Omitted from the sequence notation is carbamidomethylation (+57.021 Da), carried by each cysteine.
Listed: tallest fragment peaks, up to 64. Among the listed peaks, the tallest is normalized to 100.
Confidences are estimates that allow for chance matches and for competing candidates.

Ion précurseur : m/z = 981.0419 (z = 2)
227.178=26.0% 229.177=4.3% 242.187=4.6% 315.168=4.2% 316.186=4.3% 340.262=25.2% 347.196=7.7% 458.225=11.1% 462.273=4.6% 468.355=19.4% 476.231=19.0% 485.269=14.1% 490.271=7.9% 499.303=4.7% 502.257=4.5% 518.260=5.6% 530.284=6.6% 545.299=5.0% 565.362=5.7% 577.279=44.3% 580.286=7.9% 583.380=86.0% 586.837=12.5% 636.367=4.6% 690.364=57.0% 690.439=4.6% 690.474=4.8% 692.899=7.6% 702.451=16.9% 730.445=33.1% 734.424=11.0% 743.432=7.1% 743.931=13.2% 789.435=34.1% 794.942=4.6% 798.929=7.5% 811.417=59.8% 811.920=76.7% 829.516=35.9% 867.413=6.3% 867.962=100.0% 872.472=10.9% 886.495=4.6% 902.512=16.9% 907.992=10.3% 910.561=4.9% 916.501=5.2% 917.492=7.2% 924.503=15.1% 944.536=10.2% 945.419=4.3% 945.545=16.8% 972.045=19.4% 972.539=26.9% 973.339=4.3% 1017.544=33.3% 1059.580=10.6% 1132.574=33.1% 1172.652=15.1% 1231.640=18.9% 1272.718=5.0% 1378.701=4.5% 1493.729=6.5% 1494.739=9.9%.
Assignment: IIIKDFVDDIVLTEEAK, probability 99%
Modified residues: none
Theoretical neutral mass: 1960.0769 Da
Precursor error: -3.9 ppm
What each peak is:
b2 227.178
internal IK 242.187
b3 340.262
y3 347.196
y4-18 458.225
b4 468.355
y4 476.231
b9^2+ 530.284
b5-18 565.362
y5 577.279
b5 583.380
b10^2+ 586.837
b11^2+ 636.367
y6 690.364
b12^2+ 692.899
a6 702.451
b6 730.445
b13-18^2+ 734.424
b13^2+ 743.432
y7 789.435
y14^2+ 811.417
y14^2+ isotope 811.920
b7 829.516
y15^2+ 867.962
b15^2+ 872.472
y8 902.512
b16^2+ 907.992
y16^2+ 924.503
b8 944.536
precursor-18^2+ 972.045
precursor-17^2+ 972.539
y9 1017.544
b9 1059.580
y10 1132.574
b10 1172.652
y11 1231.640
y12 1378.701
y13 1493.729
y13 isotope 1494.739

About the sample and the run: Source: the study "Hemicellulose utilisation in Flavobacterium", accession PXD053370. The analysed material came from Flavobacterium sp. F52. Conditions of this sample: strain: DSM2064 (UW101); material: whole cells; medium: minimal A medium with glucose. Cleavage enzyme: trypsin. The instrument in this experiment was Orbitrap Fusion.